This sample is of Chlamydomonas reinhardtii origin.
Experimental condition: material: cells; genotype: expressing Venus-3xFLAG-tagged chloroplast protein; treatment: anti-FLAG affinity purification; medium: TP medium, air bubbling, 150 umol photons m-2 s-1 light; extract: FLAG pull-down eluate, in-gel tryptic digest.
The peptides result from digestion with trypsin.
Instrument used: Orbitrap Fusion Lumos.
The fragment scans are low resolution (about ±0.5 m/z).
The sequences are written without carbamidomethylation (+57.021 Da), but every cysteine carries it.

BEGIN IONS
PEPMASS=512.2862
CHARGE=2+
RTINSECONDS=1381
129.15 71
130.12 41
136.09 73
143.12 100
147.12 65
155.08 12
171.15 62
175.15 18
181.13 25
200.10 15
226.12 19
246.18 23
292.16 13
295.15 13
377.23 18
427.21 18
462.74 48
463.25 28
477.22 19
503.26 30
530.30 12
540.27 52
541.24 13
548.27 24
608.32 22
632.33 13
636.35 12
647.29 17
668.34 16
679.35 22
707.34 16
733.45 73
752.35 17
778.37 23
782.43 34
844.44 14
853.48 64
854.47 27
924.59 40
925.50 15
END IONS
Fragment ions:
mz,ion
143.12,a2
136.09,immonium Y
129.15,y1-H2O
147.12,y1
853.48,y7
171.15,b2
540.27,y4
462.74,y8++
924.59,y8
782.43,y6
503.26,precursor-H2O++
854.47,y7 M+1
778.37,b7
246.18,y2
427.21,y7++
377.23,y3
647.29,b6
668.34,y5
925.50,y8 M+1
541.24,y4 M+1
Interpretation: VAANKYMVK (near certain)
Bonds covered: 8 of 8
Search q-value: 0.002
Source protein: Uncharacterized protein (CHLRE_09g388200v5, A8IZK3)
Measured neutral mass: 1022.558 Da